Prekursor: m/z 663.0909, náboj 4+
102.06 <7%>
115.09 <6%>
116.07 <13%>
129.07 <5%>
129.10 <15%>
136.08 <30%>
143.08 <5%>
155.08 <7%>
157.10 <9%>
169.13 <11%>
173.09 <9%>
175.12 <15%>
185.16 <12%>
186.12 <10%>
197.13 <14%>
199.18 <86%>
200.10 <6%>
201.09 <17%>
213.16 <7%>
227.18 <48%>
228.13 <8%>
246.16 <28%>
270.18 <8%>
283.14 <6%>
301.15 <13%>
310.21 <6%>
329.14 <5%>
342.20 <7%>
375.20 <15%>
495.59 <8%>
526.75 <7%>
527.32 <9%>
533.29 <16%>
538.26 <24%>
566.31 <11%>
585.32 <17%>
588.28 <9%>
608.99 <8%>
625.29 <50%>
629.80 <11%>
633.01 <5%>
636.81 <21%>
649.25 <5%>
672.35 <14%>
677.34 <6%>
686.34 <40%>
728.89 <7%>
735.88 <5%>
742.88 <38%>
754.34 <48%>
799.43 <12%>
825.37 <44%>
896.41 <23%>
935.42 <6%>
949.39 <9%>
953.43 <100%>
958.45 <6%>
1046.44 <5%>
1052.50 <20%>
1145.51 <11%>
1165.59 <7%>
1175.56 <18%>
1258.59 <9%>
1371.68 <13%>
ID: LIDGKPASYDDPVILVGAAESYEAR [near certain, 99%]
PTMs: none
Monoisotopic mass: 2648.3334 Da
Explained intensity: 85%
Backbone bonds with an ion: 17 of 24
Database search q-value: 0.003
From protein: Thymidine kinase (tdk, Q03221)
Organism: Bacillus subtilis
Precursor neutral mass: 2648.334 Da
Order taken from the database: G4-K5, P6-D11
What each peak is: [(102.06, "imm E"), (115.09, "int. AA-CO"), (129.07, "int. GA"), (129.10, "int. VG-CO"), (136.08, "imm Y"), (143.08, "int. AA"), (157.10, "int. VG"), (169.13, "int. PV-CO"), (173.09, "int. AE-CO"), (175.12, "y1"), (185.16, "int. VI-CO"), (186.12, "int. GK"), (197.13, "int. PV"), (199.18, "a2"), (200.10, "int. GAA"), (201.09, "int. AE"), (213.16, "int. VI"), (227.18, "b2"), (228.13, "int. VGA"), (246.16, "y2"), (270.18, "int. LVG"), (301.15, "int. DGK"), (310.21, "int. PVI"), (329.14, "int. GAAE"), (342.20, "b3"), (375.20, "y3"), (526.75, "y10++"), (527.32, "b5"), (538.26, "y4"), (588.28, "b11++"), (625.29, "y5"), (636.81, "b12++"), (649.25, "int. PASYDD"), (677.34, "b13-H2O++"), (686.34, "b13++"), (728.89, "y14-H2O++"), (742.88, "b14++"), (754.34, "y6"), (799.43, "b15++"), (825.37, "y7"), (896.41, "y8"), (935.42, "y9-H2O"), (953.43, "y9"), (1052.50, "y10"), (1165.59, "y11"), (1175.56, "b11"), (1371.68, "b13")]

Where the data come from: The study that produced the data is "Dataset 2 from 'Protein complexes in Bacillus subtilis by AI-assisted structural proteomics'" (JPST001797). Sampled organism(s): Bacillus subtilis subsp. subtilis str. 168. Sample details: strain: 168; material: cell debris (insoluble fraction); treatment: in-cell crosslinking with DSSO; fraction: SCX 2, SEC 7. The digest was prepared with trypsin. The data come from Q Exactive HF.